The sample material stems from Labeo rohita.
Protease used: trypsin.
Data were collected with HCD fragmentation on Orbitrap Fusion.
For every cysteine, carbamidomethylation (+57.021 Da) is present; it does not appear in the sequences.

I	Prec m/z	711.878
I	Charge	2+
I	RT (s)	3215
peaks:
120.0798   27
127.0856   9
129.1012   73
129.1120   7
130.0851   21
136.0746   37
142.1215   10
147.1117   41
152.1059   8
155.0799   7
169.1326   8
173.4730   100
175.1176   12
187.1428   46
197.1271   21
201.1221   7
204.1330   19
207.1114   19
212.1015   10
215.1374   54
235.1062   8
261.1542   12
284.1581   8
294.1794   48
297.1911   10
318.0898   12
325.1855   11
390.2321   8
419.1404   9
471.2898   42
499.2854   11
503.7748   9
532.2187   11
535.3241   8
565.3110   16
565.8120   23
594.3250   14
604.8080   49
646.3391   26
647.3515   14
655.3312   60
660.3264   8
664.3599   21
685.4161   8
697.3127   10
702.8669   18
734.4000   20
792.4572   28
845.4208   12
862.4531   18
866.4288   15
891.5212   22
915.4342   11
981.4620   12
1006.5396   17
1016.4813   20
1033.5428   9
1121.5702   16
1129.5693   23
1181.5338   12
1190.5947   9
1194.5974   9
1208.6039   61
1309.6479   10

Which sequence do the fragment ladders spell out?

The precursor is at m/z 711.878, its charge is 2+, and its neutral mass is 1421.741 Da.

The y series is read from the C-terminus and starts from water plus a proton (19.018):
y1 147.1117: +128.0939 = K
y2 294.1794: +147.0677 = F
y4 535.3241: +241.1447 = a gap that may be L/I + Q (this step gives no order)
y5 664.3599: +129.0358 = E
y6 792.4572: +128.0973 = K
y7 891.5212: +99.0640 = V
y8 1006.5396: +115.0184 = D
y9 1121.5702: +115.0306 = D
y10 1208.6039: +87.0337 = S
y11 1309.6479: +101.0440 = T
Delta mass, final y ion to intact peptide (MH+): 113.10 = L/I

b ions in order from the N-terminus, measured from a proton (1.007):
b2 215.1374: +214.1301 = a gap that may be L/I + T (this step gives no order)
b ion 532.2187: +317.0813 = unidentified residues
b ion 1016.4813: +484.2626 = unidentified residues
b ion 1129.5693: +113.0880 = L/I
Gap from the last b ion to MH+ - H2O: 275.17 = a gap that may be F + K (this step gives no order)

Given the precursor mass, the b ion at 1016.4813 and the y ion at 535.3241 break bonds that are 128.05 apart: Q

Peptide match LTSDDVKEQIFK; calc. mass 1421.740 Da. The ladders do not distinguish L from I.

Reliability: 0.99
Labelled peaks: y1 = 147.1117, y2 = 294.1794, y4 = 535.3241, y5 = 664.3599, y6 = 792.4572, y7 = 891.5212, y8 = 1006.5396, y8++ = 503.7748, y9 = 1121.5702, y10 = 1208.6039, y10++ = 604.8080, y11 = 1309.6479, y11++ = 655.3312, b2 = 215.1374, b5 = 532.2187, b9 = 1016.4813, b10 = 1129.5693, y1-H2O = 129.1012, y1-NH3 = 130.0851, y3-NH3 = 390.2321, y10-H2O = 1190.5947, b2-H2O = 197.1271, b3-H2O = 284.1581, a2 = 187.1428, precursor-H2O++ = 702.8669, internal-SDD = 318.0898, internal-TSDD = 419.1404, internal-KEQI = 499.2854, Imm-F = 120.0798